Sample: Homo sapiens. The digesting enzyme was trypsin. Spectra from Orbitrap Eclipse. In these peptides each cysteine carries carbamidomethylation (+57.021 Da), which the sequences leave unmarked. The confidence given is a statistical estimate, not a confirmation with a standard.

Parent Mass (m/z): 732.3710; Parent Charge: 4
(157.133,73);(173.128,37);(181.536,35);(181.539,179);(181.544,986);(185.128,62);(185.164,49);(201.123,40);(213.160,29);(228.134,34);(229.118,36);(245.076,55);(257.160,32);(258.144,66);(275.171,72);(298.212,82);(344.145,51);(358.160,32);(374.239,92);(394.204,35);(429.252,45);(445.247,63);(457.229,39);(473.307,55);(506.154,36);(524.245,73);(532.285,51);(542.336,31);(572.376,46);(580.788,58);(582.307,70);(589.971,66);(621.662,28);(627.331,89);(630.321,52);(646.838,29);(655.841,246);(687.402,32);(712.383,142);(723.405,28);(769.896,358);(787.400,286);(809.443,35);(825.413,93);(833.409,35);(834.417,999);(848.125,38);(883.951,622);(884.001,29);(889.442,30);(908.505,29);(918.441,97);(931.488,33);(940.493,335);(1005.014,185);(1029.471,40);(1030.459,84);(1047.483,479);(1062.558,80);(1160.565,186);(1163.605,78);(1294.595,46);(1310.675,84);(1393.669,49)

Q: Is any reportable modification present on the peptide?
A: Yep: oxidation on M4.

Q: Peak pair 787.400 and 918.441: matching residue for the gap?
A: The match is methionine (M): gap 131.041, residue mass 131.040.

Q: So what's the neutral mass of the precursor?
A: Subtract 1.00728 from the m/z and multiply the result by 4: 2925.455 Da.

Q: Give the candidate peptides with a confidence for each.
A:
* LALM[+15.9949]LNDMELVEDIFTSCKDVVVQK (probable, 95%)

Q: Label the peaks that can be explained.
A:
* 275.17 = y2
* 374.24 = y3
* 473.31 = y4
* 572.38 = y5
* 687.40 = y6
* 1062.56 = y9
* 1163.61 = y10
* 582.31 = y10²⁺
* 1310.68 = y11
* 655.84 = y11²⁺
* 712.38 = y12²⁺
* 769.90 = y13²⁺
* 834.42 = y14²⁺
* 883.95 = y15²⁺
* 940.49 = y16²⁺
* 627.33 = y16³⁺
* 1005.01 = y17²⁺
* 185.13 = b2
* 298.21 = b3
* 445.25 = b4
* 787.40 = b7
* 918.44 = b8
* 1047.48 = b9
* 1160.57 = b10
* 257.16 = y2-H2O
* 258.14 = y2-NH3
* 646.84 = y11-H2O²⁺
* 825.41 = y14-H2O²⁺
* 931.49 = y16-H2O²⁺
* 723.41 = b7-CH4SO
* 1029.47 = b9-H2O
* 1030.46 = b9-NH3
* 157.13 = a2
* 185.16 = int. LV-CO
* 201.12 = int. VE-CO
* 213.16 = int. LV
* 228.13 = int. LN
* 229.12 = int. VE
* 245.08 = int. ED
* 344.15 = int. VED
* 358.16 = int. EDI
* 457.23 = int. LVED

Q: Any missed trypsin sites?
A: missed=1; after K19.